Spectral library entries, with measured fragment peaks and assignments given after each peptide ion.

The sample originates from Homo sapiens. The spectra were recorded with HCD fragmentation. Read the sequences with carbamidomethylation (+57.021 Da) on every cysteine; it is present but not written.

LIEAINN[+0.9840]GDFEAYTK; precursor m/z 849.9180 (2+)
m/z = 110.071, abundance = 15
m/z = 120.081, abundance = 43, label = immonium F
m/z = 129.102, abundance = 43, label = y1-H2O
m/z = 130.086, abundance = 14, label = y1-NH3
m/z = 133.061, abundance = 26
m/z = 136.076, abundance = 33, label = immonium Y
m/z = 147.112, abundance = 25, label = y1
m/z = 173.056, abundance = 13, label = int. N[+0.9840]G
m/z = 185.165, abundance = 14
m/z = 199.180, abundance = 100, label = a2
m/z = 201.087, abundance = 23, label = int. EA
m/z = 201.123, abundance = 11
m/z = 227.175, abundance = 80, label = b2
m/z = 228.134, abundance = 15, label = int. IN
m/z = 230.077, abundance = 12, label = int. NN[+0.9840]
m/z = 244.165, abundance = 21
m/z = 248.161, abundance = 20, label = y2
m/z = 274.091, abundance = 22
m/z = 314.170, abundance = 44, label = int. IEA
m/z = 356.218, abundance = 33, label = b3
m/z = 399.261, abundance = 15, label = a4
m/z = 404.213, abundance = 12
m/z = 411.225, abundance = 16, label = y3
m/z = 427.255, abundance = 76, label = b4
m/z = 482.259, abundance = 16, label = y4
m/z = 551.253, abundance = 20
m/z = 605.305, abundance = 12
m/z = 664.343, abundance = 28
m/z = 718.381, abundance = 12
m/z = 727.391, abundance = 14
m/z = 758.373, abundance = 13, label = y6
m/z = 779.366, abundance = 46
m/z = 833.409, abundance = 17
m/z = 878.442, abundance = 22
m/z = 930.418, abundance = 25, label = y8
m/z = 1034.502, abundance = 12
m/z = 1045.449, abundance = 29, label = y9
m/z = 1142.458, abundance = 14, label = y10-NH3
m/z = 1159.489, abundance = 58, label = y10
m/z = 1272.560, abundance = 15, label = y11
P(correct): 0.99